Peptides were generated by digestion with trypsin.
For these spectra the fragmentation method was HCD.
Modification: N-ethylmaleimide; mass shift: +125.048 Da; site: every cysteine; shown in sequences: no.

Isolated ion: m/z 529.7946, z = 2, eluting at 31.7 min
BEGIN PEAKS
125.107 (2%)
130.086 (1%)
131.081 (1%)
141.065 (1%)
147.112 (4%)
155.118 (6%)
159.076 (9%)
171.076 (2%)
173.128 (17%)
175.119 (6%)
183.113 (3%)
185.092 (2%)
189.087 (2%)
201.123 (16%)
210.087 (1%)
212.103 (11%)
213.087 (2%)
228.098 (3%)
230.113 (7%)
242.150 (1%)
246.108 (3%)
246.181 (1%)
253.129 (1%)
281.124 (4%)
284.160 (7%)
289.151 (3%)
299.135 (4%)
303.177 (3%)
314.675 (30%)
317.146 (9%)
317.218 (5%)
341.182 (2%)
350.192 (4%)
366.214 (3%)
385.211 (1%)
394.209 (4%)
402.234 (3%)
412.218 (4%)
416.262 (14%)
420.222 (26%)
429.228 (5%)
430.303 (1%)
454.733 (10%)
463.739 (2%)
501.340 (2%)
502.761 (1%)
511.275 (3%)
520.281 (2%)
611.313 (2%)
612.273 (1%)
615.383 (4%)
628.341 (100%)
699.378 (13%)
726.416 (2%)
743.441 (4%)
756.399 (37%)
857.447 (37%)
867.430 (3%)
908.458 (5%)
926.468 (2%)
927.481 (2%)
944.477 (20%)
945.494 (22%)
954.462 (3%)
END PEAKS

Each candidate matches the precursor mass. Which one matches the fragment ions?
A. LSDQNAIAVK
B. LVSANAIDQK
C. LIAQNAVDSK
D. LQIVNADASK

The answer is LSDQNAIAVK, option A. b and y ions with a match: 9 for A, 2 for B, 2 for C and 3 for D.

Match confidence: 99%
Peak identities:
y1-NH3 130.086
y1 147.112
a2 173.128
b2-H2O 183.113
b2 201.123
y2 246.181
y3 317.218
y4 430.303
y5 501.340
y6 615.383
y7-NH3 726.416
y7 743.441
y9-H2O 927.481
y9 945.494